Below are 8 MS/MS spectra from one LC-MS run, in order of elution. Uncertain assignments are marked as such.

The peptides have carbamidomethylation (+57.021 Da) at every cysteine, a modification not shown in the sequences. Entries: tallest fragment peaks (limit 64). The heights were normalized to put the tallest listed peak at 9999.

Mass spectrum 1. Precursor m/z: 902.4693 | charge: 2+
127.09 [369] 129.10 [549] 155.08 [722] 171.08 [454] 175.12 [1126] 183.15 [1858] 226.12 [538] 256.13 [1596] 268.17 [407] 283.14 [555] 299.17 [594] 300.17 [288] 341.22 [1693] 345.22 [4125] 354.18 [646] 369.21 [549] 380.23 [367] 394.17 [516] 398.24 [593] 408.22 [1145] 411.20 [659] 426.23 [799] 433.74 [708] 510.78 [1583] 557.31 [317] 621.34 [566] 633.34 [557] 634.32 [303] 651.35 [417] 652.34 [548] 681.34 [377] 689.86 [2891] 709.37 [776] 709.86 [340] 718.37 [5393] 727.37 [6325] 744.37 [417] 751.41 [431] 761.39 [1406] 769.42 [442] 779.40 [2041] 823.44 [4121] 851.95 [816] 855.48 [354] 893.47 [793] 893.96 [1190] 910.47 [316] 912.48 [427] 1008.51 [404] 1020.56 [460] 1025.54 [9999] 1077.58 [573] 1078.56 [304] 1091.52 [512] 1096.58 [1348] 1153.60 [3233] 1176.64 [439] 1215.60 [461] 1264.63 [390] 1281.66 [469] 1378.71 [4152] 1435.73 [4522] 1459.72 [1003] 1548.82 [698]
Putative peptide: TGPIGPQGAP(+15.99)GKP(+15.99)GPDGLR
Estimated probability: 75%
Alternatives: -
Neutral mass: 1802.924 Da
Assigned peaks:
| m/z | ion |
|---|---|
| 127.09 | int. GP-CO |
| 155.08 | int. GP |
| 171.08 | int. P(+15.99)G |
| 175.12 | y1+ |
| 226.12 | int. PQ |
| 256.13 | b3+ |
| 268.17 | int. GPI |
| 283.14 | int. GPQ |
| 299.17 | int. P(+15.99)GK |
| 341.22 | a4+ |
| 345.22 | y3+ |
| 354.18 | int. PQGA |
| 369.21 | b4+ |
| 398.24 | a5+ |
| 408.22 | b5-H2O+ |
| 426.23 | b5+ |
| 557.31 | y5+ |
| 633.34 | b7-H2O+ |
| 634.32 | b7-NH3+ |
| 651.35 | b7+ |
| 689.86 | y14++ |
| 709.37 | y7-H2O+ |
| 709.86 | y15-NH3++ |
| 718.37 | y15++ |
| 727.37 | y7+ |
| 751.41 | a9+ |
| 761.39 | b9-H2O+ |
| 779.40 | b9+ |
| 823.44 | y17++ |
| 851.95 | y18++ |
| 855.48 | y8+ |
| 893.47 | prec-H2O++ |
| 893.96 | prec-NH3++ |
| 912.48 | y9+ |
| 1008.51 | y10-NH3+ |
| 1025.54 | y10+ |
| 1077.58 | b12+ |
| 1078.56 | y11-H2O+ |
| 1096.58 | y11+ |
| 1153.60 | y12+ |
| 1264.63 | y13-NH3+ |
| 1281.66 | y13+ |
| 1378.71 | y14+ |
| 1435.73 | y15+ |
| 1459.72 | b16+ |
| 1548.82 | y16+ |

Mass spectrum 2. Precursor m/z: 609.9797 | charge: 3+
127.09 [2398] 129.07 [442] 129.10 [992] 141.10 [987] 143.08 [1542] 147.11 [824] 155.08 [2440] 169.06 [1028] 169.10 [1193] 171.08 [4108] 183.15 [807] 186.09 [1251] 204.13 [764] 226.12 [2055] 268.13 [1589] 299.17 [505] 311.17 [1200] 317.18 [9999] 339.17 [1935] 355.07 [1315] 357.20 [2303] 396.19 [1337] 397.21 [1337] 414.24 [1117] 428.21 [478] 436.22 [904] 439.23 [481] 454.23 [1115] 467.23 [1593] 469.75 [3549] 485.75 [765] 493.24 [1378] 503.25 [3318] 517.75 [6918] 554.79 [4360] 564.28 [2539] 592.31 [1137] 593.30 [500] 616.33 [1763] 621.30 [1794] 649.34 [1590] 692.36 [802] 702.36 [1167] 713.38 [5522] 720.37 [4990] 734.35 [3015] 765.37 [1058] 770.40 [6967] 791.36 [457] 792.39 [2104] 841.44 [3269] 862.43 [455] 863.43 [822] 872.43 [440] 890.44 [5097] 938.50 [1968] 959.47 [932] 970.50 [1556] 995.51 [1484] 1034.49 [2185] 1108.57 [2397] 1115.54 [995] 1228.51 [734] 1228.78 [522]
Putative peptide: VGPP(+15.99)GPAGAP(+15.99)GPAGPLGEP(+15.99)GK
Estimated probability: 60%
Alternatives: -
Neutral mass: 1826.917 Da
Assigned peaks:
| m/z | ion |
|---|---|
| 127.09 | int. GP-CO |
| 129.07 | int. AG |
| 129.10 | a2+ |
| 141.10 | int. PA-CO |
| 143.08 | int. P(+15.99)G-CO |
| 147.11 | y1+ |
| 155.08 | int. GP |
| 169.10 | int. PA |
| 171.08 | int. P(+15.99)G |
| 204.13 | y2+ |
| 226.12 | int. GPA |
| 268.13 | int. GPP(+15.99) |
| 299.17 | y3-H2O+ |
| 317.18 | y3+ |
| 339.17 | int. P(+15.99)GPA |
| 357.20 | y7++ |
| 396.19 | int. P(+15.99)GPAG |
| 397.21 | int. PLGE |
| 428.21 | y4-H2O+ |
| 436.22 | int. PP(+15.99)GPA |
| 467.23 | int. P(+15.99)GPAGA |
| 469.75 | y10++ |
| 503.25 | y5+ |
| 554.79 | y12++ |
| 592.31 | b7+ |
| 616.33 | y6+ |
| 649.34 | b8+ |
| 702.36 | b9-H2O+ |
| 713.38 | y7+ |
| 720.37 | b9+ |
| 770.40 | y8+ |
| 841.44 | y9+ |
| 872.43 | b11-H2O+ |
| 890.44 | b11+ |
| 938.50 | y10+ |
| 995.51 | y11+ |
| 1108.57 | y12+ |
| 1115.54 | b14+ |

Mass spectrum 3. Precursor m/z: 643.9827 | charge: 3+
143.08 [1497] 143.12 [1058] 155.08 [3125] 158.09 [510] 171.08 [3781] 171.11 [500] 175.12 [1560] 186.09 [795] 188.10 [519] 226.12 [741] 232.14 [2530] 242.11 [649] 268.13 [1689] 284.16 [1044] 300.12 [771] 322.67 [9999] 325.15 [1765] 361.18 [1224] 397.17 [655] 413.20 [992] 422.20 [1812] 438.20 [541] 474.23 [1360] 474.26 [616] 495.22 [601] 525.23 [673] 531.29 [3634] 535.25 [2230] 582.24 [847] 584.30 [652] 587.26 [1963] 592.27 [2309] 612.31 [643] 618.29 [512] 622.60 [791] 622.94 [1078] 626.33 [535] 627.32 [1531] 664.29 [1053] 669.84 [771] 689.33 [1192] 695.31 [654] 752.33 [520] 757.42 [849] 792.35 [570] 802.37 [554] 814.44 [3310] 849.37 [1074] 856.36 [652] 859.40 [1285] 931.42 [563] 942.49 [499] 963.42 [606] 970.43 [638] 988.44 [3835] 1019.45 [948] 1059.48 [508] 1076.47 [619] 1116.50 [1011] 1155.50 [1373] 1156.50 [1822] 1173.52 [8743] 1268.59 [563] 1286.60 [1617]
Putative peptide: GPP(+15.99)GPP(+15.99)GPP(+15.99)GEQGLP(+15.99)GLEGR
Estimated probability: 60%
Alternatives: -
Neutral mass: 1928.926 Da
Assigned peaks:
| m/z | ion |
|---|---|
| 143.08 | int. P(+15.99)G-CO |
| 143.12 | int. GL-CO |
| 155.08 | b2+ |
| 158.09 | y1-NH3+ |
| 171.08 | int. P(+15.99)G |
| 171.11 | int. GL |
| 175.12 | y1+ |
| 186.09 | int. QG |
| 232.14 | y2+ |
| 268.13 | b3+ |
| 284.16 | int. GLP(+15.99) |
| 300.12 | int. P(+15.99)GE |
| 322.67 | y6++ |
| 325.15 | b4+ |
| 361.18 | y3+ |
| 397.17 | int. PP(+15.99)GE |
| 413.20 | int. P(+15.99)GLE |
| 422.20 | b5+ |
| 438.20 | int. P(+15.99)GPP(+15.99)G |
| 474.26 | y4+ |
| 525.23 | int. PP(+15.99)GEQ |
| 531.29 | y5+ |
| 535.25 | b6+ |
| 592.27 | b7+ |
| 612.31 | y12-H2O++ |
| 626.33 | y6-H2O+ |
| 669.84 | y13++ |
| 689.33 | b8+ |
| 757.42 | y7+ |
| 802.37 | b9+ |
| 814.44 | y8+ |
| 859.40 | b10+ |
| 942.49 | y9+ |
| 970.43 | b11-H2O+ |
| 988.44 | b11+ |
| 1116.50 | b12+ |
| 1155.50 | b13-H2O+ |
| 1156.50 | b13-NH3+ |
| 1173.52 | b13+ |
| 1268.59 | b14-H2O+ |
| 1286.60 | b14+ |

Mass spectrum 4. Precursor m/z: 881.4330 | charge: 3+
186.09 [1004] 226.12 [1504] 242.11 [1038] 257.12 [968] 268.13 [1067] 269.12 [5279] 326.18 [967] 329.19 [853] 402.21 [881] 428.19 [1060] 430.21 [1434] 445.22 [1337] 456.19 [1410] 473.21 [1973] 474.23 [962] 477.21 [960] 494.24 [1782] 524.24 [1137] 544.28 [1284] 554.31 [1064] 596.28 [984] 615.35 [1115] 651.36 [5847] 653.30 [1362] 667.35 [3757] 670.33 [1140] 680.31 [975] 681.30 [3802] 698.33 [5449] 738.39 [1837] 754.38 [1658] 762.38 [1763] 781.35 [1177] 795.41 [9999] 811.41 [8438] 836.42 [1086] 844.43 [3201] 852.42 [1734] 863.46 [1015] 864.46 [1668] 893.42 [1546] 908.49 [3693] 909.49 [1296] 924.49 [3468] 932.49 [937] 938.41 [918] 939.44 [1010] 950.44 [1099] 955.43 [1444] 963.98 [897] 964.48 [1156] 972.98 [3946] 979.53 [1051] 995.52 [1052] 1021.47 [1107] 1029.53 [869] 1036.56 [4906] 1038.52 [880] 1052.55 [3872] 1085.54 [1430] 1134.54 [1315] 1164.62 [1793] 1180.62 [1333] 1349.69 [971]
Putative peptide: GFPGNPGAP(+15.99)GSP(+15.99)GPAGQQGAIGSPGPAGPR
Estimated probability: 35%
Alternatives: -
Neutral mass: 2641.277 Da
Assigned peaks:
| m/z | ion |
|---|---|
| 186.09 | int. GQ |
| 226.12 | int. PGA |
| 242.11 | int. GAP(+15.99) |
| 257.12 | int. QQ |
| 268.13 | int. P(+15.99)GP |
| 269.12 | int. PGN |
| 326.18 | y7++ |
| 329.19 | y3+ |
| 445.22 | a5+ |
| 456.19 | b5-NH3+ |
| 473.21 | b5+ |
| 494.24 | int. PGNPGA |
| 524.24 | int. P(+15.99)GPAGQ |
| 554.31 | y6+ |
| 651.36 | y7+ |
| 670.33 | a8+ |
| 680.31 | b8-H2O+ |
| 681.30 | b8-NH3+ |
| 698.33 | b8+ |
| 738.39 | y8+ |
| 795.41 | y9+ |
| 844.43 | y19++ |
| 908.49 | y10+ |
| 955.43 | b11+ |
| 963.98 | y22-H2O++ |
| 964.48 | y22-NH3++ |
| 972.98 | y22++ |
| 979.53 | y11+ |
| 1036.56 | y12+ |
| 1085.54 | y25++ |
| 1164.62 | y13+ |
| 1349.69 | y15+ |

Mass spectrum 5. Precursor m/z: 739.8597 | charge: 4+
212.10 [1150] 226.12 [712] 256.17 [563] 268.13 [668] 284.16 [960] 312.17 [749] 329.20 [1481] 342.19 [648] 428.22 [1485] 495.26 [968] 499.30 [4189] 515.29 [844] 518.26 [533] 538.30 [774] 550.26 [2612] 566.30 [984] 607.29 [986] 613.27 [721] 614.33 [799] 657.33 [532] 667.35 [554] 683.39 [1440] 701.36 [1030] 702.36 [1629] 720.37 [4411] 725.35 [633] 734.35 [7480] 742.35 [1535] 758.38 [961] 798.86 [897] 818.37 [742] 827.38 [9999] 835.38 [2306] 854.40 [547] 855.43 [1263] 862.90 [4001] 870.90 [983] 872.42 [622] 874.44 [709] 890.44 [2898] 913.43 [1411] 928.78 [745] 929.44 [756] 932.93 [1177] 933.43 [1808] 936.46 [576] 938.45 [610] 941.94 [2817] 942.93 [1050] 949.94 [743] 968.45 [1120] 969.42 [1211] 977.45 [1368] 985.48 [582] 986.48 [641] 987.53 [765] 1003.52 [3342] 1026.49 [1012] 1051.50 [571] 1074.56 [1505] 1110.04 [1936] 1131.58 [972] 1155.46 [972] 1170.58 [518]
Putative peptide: unknown
Neutral mass: 2955.410 Da

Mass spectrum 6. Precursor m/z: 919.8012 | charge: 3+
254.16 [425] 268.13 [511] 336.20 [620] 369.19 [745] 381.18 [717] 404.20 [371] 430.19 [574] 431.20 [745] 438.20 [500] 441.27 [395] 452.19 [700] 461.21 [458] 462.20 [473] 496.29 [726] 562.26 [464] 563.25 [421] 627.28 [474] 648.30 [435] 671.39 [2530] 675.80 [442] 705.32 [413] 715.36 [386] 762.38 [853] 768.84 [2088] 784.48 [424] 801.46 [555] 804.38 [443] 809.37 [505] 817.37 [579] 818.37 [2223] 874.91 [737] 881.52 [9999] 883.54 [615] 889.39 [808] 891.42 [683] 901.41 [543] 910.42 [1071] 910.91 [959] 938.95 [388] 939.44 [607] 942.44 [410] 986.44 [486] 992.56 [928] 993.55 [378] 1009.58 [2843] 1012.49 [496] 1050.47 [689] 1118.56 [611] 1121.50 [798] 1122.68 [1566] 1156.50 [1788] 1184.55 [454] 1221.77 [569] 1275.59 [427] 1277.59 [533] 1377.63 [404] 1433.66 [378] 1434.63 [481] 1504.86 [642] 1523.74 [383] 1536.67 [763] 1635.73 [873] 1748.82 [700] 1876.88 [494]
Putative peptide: GEAGHP(+15.99)GPP(+15.99)GPP(+15.99)GPPGEVIQPLPIQASR
Estimated probability: 35%
Alternatives: -
Neutral mass: 2756.382 Da
Assigned peaks:
| m/z | ion |
|---|---|
| 268.13 | int. P(+15.99)GP |
| 336.20 | y6++ |
| 381.18 | int. P(+15.99)GPP(+15.99) |
| 438.20 | int. P(+15.99)GPP(+15.99)G |
| 441.27 | y8++ |
| 452.19 | b5+ |
| 496.29 | y9-H2O++ |
| 627.28 | b14++ |
| 671.39 | y6+ |
| 675.80 | b15++ |
| 768.84 | b17++ |
| 784.48 | y7+ |
| 801.46 | y15++ |
| 809.37 | b18-H2O++ |
| 818.37 | b18++ |
| 874.91 | b19++ |
| 881.52 | y8+ |
| 889.39 | b10+ |
| 938.95 | b20++ |
| 939.44 | b20++ M+1 |
| 986.44 | b11+ |
| 992.56 | y9-NH3+ |
| 1009.58 | y9+ |
| 1122.68 | y10+ |
| 1156.50 | b13+ |
| 1504.86 | y14+ |
| 1536.67 | b17+ |
| 1635.73 | b18+ |
| 1748.82 | b19+ |
| 1876.88 | b20+ |

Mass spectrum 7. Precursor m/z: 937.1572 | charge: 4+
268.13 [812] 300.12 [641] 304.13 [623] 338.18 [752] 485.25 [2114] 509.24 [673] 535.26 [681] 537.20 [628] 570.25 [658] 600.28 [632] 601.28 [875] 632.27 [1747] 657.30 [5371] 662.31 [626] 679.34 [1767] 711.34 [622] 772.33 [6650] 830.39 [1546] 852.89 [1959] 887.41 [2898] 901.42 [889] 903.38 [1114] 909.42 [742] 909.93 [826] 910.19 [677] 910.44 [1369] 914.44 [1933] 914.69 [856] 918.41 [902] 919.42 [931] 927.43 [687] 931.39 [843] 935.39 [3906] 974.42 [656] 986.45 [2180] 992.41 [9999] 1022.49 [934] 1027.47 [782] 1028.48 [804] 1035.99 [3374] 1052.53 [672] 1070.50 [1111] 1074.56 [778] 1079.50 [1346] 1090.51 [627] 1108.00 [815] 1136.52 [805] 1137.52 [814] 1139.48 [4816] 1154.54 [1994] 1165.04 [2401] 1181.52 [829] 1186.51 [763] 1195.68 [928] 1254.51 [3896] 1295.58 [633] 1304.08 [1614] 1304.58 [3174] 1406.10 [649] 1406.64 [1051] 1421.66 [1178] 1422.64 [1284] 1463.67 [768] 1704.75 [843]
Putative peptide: GPQGHQGPAGPP(+15.99)GPP(+15.99)GP(+15.99)P(+15.99)GPP(+15.99)GVSGGGYDFGYDGDFYR
Estimated probability: 55%
Alternatives: -
Neutral mass: 3744.600 Da
Assigned peaks:
| m/z | ion |
|---|---|
| 268.13 | int. GPP(+15.99) |
| 338.18 | y2+ |
| 485.25 | y3+ |
| 570.25 | y9++ |
| 600.28 | y4+ |
| 657.30 | y5+ |
| 662.31 | b7+ |
| 711.34 | b16++ |
| 772.33 | y6+ |
| 830.39 | b9+ |
| 852.89 | b19++ |
| 887.41 | b10+ |
| 901.42 | b20++ |
| 935.39 | y7+ |
| 986.45 | b22++ |
| 992.41 | y8+ |
| 1027.47 | b23-NH3++ |
| 1035.99 | b23++ |
| 1070.50 | b24-H2O++ |
| 1079.50 | b24++ |
| 1108.00 | b25++ |
| 1136.52 | b26++ |
| 1137.52 | b13-NH3+ |
| 1139.48 | y9+ |
| 1154.54 | b13+ |
| 1165.04 | b27++ |
| 1254.51 | y10+ |
| 1295.58 | b29-NH3++ |
| 1304.08 | b29++ |
| 1304.58 | b29++ M+1 |
| 1421.66 | b16+ |
| 1704.75 | b19+ |

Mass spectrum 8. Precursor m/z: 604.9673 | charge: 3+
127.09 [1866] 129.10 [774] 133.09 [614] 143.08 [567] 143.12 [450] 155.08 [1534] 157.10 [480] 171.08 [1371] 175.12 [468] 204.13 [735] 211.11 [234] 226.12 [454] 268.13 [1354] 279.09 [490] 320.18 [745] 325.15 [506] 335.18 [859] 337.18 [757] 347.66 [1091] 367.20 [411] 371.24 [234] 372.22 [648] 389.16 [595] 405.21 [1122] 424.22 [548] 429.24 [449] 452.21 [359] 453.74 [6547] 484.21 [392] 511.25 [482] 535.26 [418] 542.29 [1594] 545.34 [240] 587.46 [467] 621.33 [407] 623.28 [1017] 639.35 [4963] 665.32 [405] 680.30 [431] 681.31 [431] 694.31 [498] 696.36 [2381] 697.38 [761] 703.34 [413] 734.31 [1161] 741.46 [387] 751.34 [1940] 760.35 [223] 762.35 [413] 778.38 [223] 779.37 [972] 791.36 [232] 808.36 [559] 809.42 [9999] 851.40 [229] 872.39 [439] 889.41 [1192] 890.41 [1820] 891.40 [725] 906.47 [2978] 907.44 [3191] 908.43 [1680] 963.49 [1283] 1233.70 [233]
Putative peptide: VGPP(+15.99)GPSGNAGPP(+15.99)GPP(+15.99)GPAGK
Estimated probability: 65%
Alternatives: -
Neutral mass: 1811.880 Da
Assigned peaks:
| m/z | ion |
|---|---|
| 127.09 | int. GP-CO |
| 129.10 | a2+ |
| 143.08 | int. P(+15.99)G-CO |
| 155.08 | int. GP |
| 157.10 | b2+ |
| 171.08 | int. P(+15.99)G |
| 204.13 | y2+ |
| 211.11 | int. PP(+15.99) |
| 226.12 | int. AGP |
| 268.13 | int. GPP(+15.99) |
| 320.18 | y7++ |
| 325.15 | int. GPP(+15.99)G |
| 367.20 | b4+ |
| 372.22 | y4+ |
| 405.21 | y9++ |
| 424.22 | b5+ |
| 429.24 | y5+ |
| 452.21 | int. PP(+15.99)GPS |
| 453.74 | y10++ |
| 484.21 | int. PSGNAG |
| 542.29 | y6+ |
| 639.35 | y7+ |
| 665.32 | b8+ |
| 696.36 | y8+ |
| 762.35 | b9-NH3+ |
| 779.37 | b9+ |
| 809.42 | y9+ |
| 889.41 | b11-H2O+ |
| 890.41 | b11-NH3+ |
| 906.47 | y10+ |
| 907.44 | b11+ |
| 963.49 | y11+ |

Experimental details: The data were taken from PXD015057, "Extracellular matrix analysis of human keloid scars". Material from Homo sapiens was analysed. Conditions of this sample: material: dermis (de-epithelialized skin); extract: 4 M guanidine hydrochloride (integral ECM fraction). The peptides come from proteins digested with trypsin. MS used: Q Exactive.